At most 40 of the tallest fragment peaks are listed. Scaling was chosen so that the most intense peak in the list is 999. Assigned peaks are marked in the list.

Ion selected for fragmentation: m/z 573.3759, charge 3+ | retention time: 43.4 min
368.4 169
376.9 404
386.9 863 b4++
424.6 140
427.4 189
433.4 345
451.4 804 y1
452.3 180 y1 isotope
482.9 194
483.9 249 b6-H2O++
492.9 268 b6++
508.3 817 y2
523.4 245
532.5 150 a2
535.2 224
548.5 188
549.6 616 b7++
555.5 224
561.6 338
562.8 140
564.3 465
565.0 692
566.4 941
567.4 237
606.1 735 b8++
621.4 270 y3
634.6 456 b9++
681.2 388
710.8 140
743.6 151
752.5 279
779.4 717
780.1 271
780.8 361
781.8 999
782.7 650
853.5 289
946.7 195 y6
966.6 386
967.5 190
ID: [TMTpro]-VRPDIVLLGK[TMTpro] [high]
Modified residues: a TMTpro tag on the N-terminus and a TMTpro tag on K10
Calculated mass: 1717.1111 Da
Matched intensity: 36%
Bonds covered: 5 of 9
From protein: Ornithine aminotransferase, mitochondrial (OAT, P04181)
Position in protein: 283-292
Measured neutral mass: 1717.106 Da
Cleavage: one end was not made by the enzyme

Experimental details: The sample material stems from Homo sapiens. Conditions of this sample: strain: HEK293T; material: cultured cells; extract: AHA-labelled newly synthesized proteins, streptavidin enrichment. The protease here was trypsin. Instrument: Orbitrap Fusion Lumos (fragmentation by CID). Fragments were measured at unit resolution, so match them within 0.5 m/z.